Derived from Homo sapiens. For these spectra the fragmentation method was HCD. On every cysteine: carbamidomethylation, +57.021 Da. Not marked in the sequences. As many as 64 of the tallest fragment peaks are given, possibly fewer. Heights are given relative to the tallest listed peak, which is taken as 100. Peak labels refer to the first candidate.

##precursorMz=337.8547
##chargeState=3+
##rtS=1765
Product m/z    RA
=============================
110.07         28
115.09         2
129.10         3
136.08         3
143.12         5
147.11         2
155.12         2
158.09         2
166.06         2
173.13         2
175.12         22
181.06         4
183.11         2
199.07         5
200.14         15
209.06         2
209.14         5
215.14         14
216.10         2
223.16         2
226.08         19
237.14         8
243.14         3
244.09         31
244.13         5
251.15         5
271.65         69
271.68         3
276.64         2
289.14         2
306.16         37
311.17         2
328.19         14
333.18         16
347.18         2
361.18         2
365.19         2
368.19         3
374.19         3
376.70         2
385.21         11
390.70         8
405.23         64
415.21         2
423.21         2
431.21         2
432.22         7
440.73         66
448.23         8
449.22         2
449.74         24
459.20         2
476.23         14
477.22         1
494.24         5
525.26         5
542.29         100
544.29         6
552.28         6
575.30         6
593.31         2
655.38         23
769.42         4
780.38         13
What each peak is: 175.12: y1, 306.16: y2, 405.23: y3, 542.29: y4, 271.65: y4++, 655.38: y5, 328.19: y5++, 769.42: y6, 385.21: y6++, 449.74: y7++, 243.14: b2, 158.09: y1-NH3, 289.14: y2-NH3, 525.26: y4-NH3, 376.70: y6-NH3++, 440.73: y7-H2O++, 215.14: a2, 209.14: internal-HV-CO, 216.10: internal-EN-CO, 223.16: internal-IH-CO, 226.08: internal-EN-H2O, 237.14: internal-HV, 244.09: internal-EN, 251.15: internal-IH, 365.19: internal-NIH, 494.24: internal-ENIH, 110.07: H immonium
Possible sequences:
  IENIHVMR: near certain
Modified residues: none | Formula: C43H74N14O12S | Theoretical neutral mass: 1010.5331 Da | Matched intensity: 78% | Backbone bonds with an ion: 7 of 7 | Precursor neutral mass: 1010.542 Da | Order taken from the database: none